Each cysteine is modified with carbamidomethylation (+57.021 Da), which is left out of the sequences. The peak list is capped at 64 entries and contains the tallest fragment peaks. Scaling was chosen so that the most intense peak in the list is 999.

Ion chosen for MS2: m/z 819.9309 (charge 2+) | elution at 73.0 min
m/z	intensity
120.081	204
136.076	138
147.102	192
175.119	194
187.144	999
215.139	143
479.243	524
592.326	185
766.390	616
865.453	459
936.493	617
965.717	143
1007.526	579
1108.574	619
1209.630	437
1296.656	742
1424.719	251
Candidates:
  TLQSTTAAVFEIMAR (very strong)
Formula: C71H119N19O23S
Theoretical neutral mass: 1637.8447 Da
Share of listed intensity explained: 83%
From protein: pyridoxal kinase (BruAb1_1809, Q57B60)
Position in protein: 245-259
Species: Brucella abortus
Neutral mass: 1637.847 Da
Annotation:
120.081	204	imm. F
136.076	138	none
147.102	192	none
175.119	194	y1
187.144	999	a2
215.139	143	b2
479.243	524	none
592.326	185	none
766.390	616	y6
865.453	459	y7
936.493	617	y8
965.717	143	none
1007.526	579	y9
1108.574	619	y10
1209.630	437	y11
1296.656	742	y12
1424.719	251	y13

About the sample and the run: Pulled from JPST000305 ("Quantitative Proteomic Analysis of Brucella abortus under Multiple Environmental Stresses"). The sample was prepared from Brucella abortus. Conditions of this sample: strain: 104-M; material: cells. Digest: trypsin. Tandem mass spectra were obtained on Q Exactive.